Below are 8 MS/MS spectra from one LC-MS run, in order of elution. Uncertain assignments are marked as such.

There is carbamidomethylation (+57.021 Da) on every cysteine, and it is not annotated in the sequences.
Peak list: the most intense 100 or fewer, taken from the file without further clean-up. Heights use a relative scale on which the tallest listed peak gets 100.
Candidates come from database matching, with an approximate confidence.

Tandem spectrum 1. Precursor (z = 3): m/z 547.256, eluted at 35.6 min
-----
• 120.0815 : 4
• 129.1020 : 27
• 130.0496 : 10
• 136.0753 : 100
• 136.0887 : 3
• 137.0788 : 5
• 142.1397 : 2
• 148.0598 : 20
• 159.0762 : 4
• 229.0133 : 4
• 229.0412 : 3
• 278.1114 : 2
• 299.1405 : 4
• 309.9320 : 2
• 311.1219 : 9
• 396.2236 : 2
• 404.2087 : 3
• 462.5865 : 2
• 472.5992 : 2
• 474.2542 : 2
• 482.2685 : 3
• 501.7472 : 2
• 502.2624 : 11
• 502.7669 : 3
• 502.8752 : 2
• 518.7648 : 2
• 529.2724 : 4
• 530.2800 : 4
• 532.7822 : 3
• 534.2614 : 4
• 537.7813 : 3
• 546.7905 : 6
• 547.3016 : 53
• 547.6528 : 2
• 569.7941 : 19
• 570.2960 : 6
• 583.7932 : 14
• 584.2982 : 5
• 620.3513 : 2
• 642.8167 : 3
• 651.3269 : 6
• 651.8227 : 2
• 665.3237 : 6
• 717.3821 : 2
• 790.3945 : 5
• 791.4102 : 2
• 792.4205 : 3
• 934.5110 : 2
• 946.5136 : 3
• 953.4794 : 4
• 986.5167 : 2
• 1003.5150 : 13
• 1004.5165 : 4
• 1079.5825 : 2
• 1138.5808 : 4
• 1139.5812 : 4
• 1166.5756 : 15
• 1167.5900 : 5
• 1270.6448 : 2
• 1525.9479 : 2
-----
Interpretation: KTTRTSDVGGYYYE
ID confidence: fairly confident
Could also be: none found
PTMs: none
Chemical formula: C72H106N18O26
Labelled peaks: y1-H2O = 130.0496, Y immonium = 136.0753, Y immonium iso1 = 137.0788, y1 = 148.0598, int GGY = 278.1114, y2 = 311.1219, b10(2+) = 502.2624, b10(2+) iso1 = 502.7669, b11(2+) = 583.7932, b11(2+) iso1 = 584.2982, b12(2+) = 665.3237, b7 = 790.3945, b10 = 1003.5150, b10 iso1 = 1004.5165, a11 = 1138.5808, a11 iso1 = 1139.5812, b11 = 1166.5756

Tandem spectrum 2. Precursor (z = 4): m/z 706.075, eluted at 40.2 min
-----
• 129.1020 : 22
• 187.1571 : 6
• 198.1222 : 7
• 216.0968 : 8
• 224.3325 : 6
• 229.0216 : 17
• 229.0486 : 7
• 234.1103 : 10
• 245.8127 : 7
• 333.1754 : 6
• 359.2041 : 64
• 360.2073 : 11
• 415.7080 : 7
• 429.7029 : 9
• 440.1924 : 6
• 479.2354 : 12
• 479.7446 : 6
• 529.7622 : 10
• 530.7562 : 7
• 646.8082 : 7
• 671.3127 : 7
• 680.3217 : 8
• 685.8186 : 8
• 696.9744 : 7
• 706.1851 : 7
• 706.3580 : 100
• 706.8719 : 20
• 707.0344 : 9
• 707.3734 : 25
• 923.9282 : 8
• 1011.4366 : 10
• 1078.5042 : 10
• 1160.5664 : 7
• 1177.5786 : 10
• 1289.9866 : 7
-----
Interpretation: KRCHEFVTFSCPGADKGPASDDPRS
ID confidence: tentative
Could also be: none found
Labelled peaks: y3 = 359.2041, y3 iso1 = 360.2073, b6(2+) = 429.7029, b7(2+) = 479.2354, b8(2+) = 529.7622, b10(2+) = 646.8082

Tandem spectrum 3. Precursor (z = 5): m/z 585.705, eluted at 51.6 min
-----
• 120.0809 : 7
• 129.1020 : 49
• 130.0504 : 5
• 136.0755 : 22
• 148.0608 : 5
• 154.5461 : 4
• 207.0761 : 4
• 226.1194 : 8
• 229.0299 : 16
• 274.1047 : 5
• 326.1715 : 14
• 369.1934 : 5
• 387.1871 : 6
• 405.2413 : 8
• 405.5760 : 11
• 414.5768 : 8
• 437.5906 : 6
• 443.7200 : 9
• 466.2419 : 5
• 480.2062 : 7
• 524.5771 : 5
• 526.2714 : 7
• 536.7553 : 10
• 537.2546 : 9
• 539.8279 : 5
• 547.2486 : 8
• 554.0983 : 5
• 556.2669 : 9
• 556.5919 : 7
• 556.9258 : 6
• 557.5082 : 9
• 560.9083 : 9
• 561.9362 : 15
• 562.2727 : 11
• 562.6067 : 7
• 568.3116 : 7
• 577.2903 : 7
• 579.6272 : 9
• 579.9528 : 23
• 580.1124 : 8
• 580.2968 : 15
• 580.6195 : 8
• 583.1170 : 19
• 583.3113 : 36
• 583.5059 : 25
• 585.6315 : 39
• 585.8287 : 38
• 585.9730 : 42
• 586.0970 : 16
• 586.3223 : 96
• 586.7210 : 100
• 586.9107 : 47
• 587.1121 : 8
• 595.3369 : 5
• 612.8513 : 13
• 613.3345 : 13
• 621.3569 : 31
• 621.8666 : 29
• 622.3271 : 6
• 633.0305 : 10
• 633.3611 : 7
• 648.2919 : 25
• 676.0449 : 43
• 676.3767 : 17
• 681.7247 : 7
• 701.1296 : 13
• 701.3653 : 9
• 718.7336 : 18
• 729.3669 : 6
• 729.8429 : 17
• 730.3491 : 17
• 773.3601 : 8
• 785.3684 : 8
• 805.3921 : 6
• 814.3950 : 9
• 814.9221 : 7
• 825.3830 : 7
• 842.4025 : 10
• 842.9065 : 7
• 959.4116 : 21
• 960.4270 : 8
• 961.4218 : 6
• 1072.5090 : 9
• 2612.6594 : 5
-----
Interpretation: KIRGQVKNPGYPQSEGLLGECMIRHG
ID confidence: fairly confident
Could also be: none found
PTMs: only the fixed ones
Chemical formula: C125H206N40O37S2
Labelled peaks: Y immonium = 136.0755, int SEG = 274.1047, y3 = 369.1934, y6(2+) = 387.1871, b11(3+) = 414.5768, y8(2+) = 480.2062, y9(2+) = 536.7553, y9(2+) iso1 = 537.2546, b10(2+) = 539.8279, y15(3+) = 561.9362, y15(3+) iso1 = 562.2727, y15(3+) iso2 = 562.6067, b11-NH3(2+) = 612.8513, y5 = 613.3345, b11(2+) = 621.3569, y13(2+) = 729.8429, y13(2+) iso1 = 730.3491, y6 = 773.3601, y14-NH3(2+) = 785.3684, y15(2+) = 842.4025, y15(2+) iso1 = 842.9065, y8 = 959.4116, y9 = 1072.5090

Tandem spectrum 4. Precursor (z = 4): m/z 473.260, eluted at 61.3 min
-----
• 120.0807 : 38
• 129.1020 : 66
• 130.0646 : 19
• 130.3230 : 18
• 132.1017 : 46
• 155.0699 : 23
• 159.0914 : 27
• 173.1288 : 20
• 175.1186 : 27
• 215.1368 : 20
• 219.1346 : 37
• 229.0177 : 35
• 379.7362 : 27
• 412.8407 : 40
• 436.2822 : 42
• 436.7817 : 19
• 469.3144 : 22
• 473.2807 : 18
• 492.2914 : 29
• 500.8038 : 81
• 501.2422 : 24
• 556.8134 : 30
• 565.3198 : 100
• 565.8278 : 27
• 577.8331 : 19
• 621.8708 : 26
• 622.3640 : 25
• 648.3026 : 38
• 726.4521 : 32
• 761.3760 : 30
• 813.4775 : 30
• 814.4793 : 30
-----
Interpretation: KSMTAELEELASIRRR
ID confidence: fairly confident
Could also be: none found
PTMs: none
Chemical formula: C78H140N26O26S
Labelled peaks: y1 = 175.1186, y6(2+) = 379.7362, y7(2+) = 436.2822, y7(2+) iso1 = 436.7817, y8-NH3(2+) = 492.2914, y8(2+) = 500.8038, b5-H2O = 501.2422, y9-NH3(2+) = 556.8134, y9(2+) = 565.3198, y10(2+) = 621.8708, b6 = 648.3026, b7 = 761.3760

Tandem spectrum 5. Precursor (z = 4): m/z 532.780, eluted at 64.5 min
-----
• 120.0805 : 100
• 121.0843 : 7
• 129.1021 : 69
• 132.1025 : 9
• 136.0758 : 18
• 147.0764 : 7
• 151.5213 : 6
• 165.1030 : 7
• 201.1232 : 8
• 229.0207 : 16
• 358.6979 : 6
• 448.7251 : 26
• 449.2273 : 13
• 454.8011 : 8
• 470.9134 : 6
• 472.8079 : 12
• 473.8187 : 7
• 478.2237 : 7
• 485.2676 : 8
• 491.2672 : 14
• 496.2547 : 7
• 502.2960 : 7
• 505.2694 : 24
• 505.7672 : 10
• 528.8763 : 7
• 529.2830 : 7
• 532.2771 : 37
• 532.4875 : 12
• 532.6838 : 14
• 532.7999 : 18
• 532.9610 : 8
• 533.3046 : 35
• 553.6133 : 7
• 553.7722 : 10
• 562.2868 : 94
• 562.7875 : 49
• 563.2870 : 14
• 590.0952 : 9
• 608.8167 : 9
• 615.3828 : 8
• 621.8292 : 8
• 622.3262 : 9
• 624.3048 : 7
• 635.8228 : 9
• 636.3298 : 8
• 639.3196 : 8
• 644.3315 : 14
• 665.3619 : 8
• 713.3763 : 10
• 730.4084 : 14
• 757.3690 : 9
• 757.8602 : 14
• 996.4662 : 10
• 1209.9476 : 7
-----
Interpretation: KACPRPEGLNFQDLKNQL
ID confidence: fairly confident
Could also be: none found
PTMs: only the fixed ones
Chemical formula: C92H150N28O28S
Labelled peaks: F immonium = 120.0805, F immonium iso1 = 121.0843, y1 = 132.1025, b8(2+) = 448.7251, b8(2+) iso1 = 449.2273, y4-NH3 = 485.2676, b9-H2O(2+) = 496.2547, y4 = 502.2960, b9(2+) = 505.2694, b9(2+) iso1 = 505.7672, b10-NH3(2+) = 553.7722, b10(2+) = 562.2868, b10(2+) iso1 = 562.7875, b10(2+) iso2 = 563.2870, y5 = 615.3828, b11(2+) = 635.8228, b11(2+) iso1 = 636.3298, y6-NH3 = 713.3763, y6 = 730.4084, b13(2+) = 757.3690

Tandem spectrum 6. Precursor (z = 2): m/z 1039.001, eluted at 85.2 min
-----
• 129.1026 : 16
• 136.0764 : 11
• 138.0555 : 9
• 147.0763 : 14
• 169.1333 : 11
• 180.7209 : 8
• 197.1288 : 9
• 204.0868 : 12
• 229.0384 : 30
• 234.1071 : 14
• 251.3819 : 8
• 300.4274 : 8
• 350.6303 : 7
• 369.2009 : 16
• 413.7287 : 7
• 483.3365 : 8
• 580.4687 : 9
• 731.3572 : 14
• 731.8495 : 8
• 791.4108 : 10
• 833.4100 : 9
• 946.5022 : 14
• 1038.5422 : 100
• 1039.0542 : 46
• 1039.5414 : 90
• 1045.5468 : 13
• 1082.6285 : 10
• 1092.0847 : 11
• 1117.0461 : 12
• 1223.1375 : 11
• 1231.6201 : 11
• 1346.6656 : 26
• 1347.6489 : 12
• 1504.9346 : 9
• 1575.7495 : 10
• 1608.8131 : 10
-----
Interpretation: KSM[Oxidation]EIEVLVDADPVVDSSQ
ID confidence: fairly confident
Could also be: none found
PTMs: oxidation on M3
Chemical formula: C87H145N21O35S
Labelled peaks: y1 = 147.0763, y2 = 234.1071, y7 = 731.3572, b7 = 833.4100, b8 = 946.5022, b9 = 1045.5468, b11 = 1231.6201, b12 = 1346.6656

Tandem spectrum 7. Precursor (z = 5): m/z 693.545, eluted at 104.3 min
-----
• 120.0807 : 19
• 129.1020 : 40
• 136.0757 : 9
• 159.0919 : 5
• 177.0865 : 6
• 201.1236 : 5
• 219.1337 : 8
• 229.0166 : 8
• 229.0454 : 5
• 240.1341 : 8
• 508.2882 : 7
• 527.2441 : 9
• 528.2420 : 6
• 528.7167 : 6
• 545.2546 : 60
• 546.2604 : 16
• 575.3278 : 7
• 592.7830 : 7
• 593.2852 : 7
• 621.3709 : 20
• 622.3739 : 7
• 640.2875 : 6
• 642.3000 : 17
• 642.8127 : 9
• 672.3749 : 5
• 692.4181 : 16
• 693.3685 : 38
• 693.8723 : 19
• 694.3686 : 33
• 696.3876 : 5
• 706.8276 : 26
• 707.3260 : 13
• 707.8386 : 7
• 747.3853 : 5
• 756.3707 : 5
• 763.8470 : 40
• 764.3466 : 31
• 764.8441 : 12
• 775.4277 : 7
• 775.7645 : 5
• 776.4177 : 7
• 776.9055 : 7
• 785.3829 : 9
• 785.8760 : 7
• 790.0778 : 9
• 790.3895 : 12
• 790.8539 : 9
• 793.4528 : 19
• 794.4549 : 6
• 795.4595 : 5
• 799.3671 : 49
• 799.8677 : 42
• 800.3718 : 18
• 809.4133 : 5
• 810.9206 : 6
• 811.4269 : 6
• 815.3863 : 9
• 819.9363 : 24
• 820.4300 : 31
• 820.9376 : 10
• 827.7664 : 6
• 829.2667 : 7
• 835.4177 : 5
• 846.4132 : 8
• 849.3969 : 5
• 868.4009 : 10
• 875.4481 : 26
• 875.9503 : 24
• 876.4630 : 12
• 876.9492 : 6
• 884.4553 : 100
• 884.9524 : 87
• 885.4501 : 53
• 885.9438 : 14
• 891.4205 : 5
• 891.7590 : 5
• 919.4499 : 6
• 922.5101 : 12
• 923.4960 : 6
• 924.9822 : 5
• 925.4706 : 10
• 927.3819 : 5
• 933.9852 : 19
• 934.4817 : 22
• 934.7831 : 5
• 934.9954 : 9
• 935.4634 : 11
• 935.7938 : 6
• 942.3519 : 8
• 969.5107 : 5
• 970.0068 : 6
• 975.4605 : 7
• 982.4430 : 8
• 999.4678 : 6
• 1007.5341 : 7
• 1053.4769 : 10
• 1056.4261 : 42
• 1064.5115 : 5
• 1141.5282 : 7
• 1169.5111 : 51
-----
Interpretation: KEATDPRPCEVENAVESWRTSVETALRAYV
ID confidence: fairly confident
Could also be: none found
PTMs: only the fixed ones
Chemical formula: C148H235N43O51S
Labelled peaks: Y immonium = 136.0757, W immonium = 159.0919, b2-H2O = 240.1341, y4 = 508.2882, b5-H2O = 527.2441, b5 = 545.2546, b5 iso1 = 546.2604, b10(2+) = 592.7830, b10(2+) iso1 = 593.2852, y5 = 621.3709, y5 iso1 = 622.3739, int PRPCE = 640.2875, b6 = 642.3000, b12(2+) = 706.8276, b12(2+) iso1 = 707.3260, b13(2+) = 763.8470, b13(2+) iso1 = 764.3466, b13(2+) iso2 = 764.8441, y13(2+) = 776.4177, b14-NH3(2+) = 790.8539, y7 = 793.4528, y7 iso1 = 794.4549, y7 iso2 = 795.4595, b14(2+) = 799.3671, b14(2+) iso1 = 799.8677, b14(2+) iso2 = 800.3718, y14-H2O(2+) = 810.9206, y14-H2O(2+) iso1 = 811.4269, y14(2+) = 819.9363, y15-H2O(2+) = 875.4481, y15-H2O(2+) iso1 = 875.9503, y15(2+) = 884.4553, y15(2+) iso1 = 884.9524, y15(2+) iso2 = 885.4501, y15(2+) iso3 = 885.9438, y8 = 922.5101, y16-H2O(2+) = 924.9822, y16-NH3(2+) = 925.4706, y16(2+) = 933.9852, y16(2+) iso1 = 934.4817, y17(2+) = 969.5107, y17(2+) iso1 = 970.0068

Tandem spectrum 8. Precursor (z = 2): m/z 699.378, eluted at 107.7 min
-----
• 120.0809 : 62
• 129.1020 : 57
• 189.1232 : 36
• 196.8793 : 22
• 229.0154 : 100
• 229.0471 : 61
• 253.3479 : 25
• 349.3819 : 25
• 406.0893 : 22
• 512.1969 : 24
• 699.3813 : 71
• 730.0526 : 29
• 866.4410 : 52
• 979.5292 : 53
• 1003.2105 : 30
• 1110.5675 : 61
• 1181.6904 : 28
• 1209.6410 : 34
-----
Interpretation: KLTDFNFLMVLG
ID confidence: fairly confident
Could also be: none found
PTMs: none
Chemical formula: C66H104N14O17S
Labelled peaks: F immonium = 120.0809, y2 = 189.1232, precursor(2+) = 699.3813, b7 = 866.4410, b8 = 979.5292, b9 = 1110.5675, b10 = 1209.6410

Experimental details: Biological source: Homo sapiens. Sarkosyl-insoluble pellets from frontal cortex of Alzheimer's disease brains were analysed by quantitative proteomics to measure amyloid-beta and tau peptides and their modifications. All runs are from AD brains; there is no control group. Conditions of this sample: material: frontal cortex; clinical group: Alzheimer's disease. Digestion was done with Lys-N. Measured on Orbitrap Eclipse (HCD).